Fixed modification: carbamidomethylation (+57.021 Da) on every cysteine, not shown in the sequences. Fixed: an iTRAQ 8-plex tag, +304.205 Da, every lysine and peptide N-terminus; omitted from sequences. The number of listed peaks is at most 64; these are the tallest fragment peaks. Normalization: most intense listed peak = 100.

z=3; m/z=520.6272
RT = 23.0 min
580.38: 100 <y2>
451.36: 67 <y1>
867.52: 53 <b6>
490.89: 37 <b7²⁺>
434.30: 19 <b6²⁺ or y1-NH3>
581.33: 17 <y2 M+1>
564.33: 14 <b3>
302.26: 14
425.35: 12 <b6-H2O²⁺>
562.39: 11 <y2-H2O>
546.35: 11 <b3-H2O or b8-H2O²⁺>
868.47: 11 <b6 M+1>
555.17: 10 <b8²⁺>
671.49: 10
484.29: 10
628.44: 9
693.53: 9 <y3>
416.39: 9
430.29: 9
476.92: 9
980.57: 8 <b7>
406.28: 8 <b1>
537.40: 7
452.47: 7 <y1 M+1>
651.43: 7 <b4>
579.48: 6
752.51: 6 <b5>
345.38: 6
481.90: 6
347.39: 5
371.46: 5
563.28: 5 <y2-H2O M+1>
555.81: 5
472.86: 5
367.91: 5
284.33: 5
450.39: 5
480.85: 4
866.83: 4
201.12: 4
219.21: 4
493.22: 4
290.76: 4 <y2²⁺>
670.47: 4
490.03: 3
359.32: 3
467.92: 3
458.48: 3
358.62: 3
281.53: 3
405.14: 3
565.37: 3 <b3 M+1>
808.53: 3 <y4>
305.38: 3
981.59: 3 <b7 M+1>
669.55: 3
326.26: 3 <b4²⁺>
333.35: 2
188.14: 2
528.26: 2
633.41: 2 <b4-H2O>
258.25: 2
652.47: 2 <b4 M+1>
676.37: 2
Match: TSASTDIEK (very high, 99%)
Modified residues: only the fixed ones | Calculated mass: 1558.8664 Da | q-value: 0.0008 | From protein: Microtubule-actin cross-linking factor 1 (Macf1, D3ZHV2) | Measured neutral mass: 1558.860 Da | Order not fixed by the main ion series: S2-A3

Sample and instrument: Organism: Rattus rattus. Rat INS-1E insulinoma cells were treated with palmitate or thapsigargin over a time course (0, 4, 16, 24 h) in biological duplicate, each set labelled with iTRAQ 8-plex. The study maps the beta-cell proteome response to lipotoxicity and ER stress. The protein sample was treated with trypsin for digestion. Acquired on LTQ Orbitrap Velos with CID. Fragment masses are of low resolution, good to about 0.5 m/z.